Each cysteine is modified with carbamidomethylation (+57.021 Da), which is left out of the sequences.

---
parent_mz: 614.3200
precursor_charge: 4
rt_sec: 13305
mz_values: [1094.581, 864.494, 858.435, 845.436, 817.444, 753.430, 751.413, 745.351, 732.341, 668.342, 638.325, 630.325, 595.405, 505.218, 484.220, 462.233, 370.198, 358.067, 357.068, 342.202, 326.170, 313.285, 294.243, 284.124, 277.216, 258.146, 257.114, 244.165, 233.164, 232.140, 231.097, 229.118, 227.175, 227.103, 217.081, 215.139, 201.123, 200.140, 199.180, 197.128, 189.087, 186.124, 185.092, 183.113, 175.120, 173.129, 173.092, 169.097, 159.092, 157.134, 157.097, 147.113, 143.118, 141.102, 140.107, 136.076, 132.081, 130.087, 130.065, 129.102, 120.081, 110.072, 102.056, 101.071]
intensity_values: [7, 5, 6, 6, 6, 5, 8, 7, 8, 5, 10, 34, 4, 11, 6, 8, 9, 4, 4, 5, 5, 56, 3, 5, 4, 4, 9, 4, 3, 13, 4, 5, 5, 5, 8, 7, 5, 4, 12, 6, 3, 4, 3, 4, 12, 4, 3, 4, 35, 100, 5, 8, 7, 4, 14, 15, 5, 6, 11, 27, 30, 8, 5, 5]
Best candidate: RSM(ox)NINLWSEITELLYKDGR
Chance of being right: 99%
PTMs: oxidation on M3 | Error: +5.5 ppm | Source protein: Leucine-rich PPR motif-containing protein, mitochondrial (LRPPRC, P42704) | Residues: 550-569 | Residues the ladder does not order: R1-N4, I5-N6, W8-I11, T12-E13, K17-D18
Fragment matches: immonium E = 102.056 | immonium Y = 136.076 | y4^3+ = 159.092 | y1 = 175.120 | y2 = 232.140 | b4 = 505.218 | y5 = 638.325 | b6 = 732.341 | y6 = 751.413 | b7 = 845.436 | y7 = 864.494 | y9 = 1094.581

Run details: Source species: Homo sapiens. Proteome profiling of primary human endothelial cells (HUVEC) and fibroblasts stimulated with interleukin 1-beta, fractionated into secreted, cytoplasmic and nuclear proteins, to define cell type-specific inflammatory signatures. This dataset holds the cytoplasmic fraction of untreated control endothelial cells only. Experimental condition: strain: HUVEC (primary human umbilical vein endothelial cells); material: endothelial cells; extract: cytoplasmic protein fraction; treatment: untreated control; method: Q Exactive, data-dependent acquisition, label-free. Protein cleavage by trypsin. Ion dissociation was performed by HCD.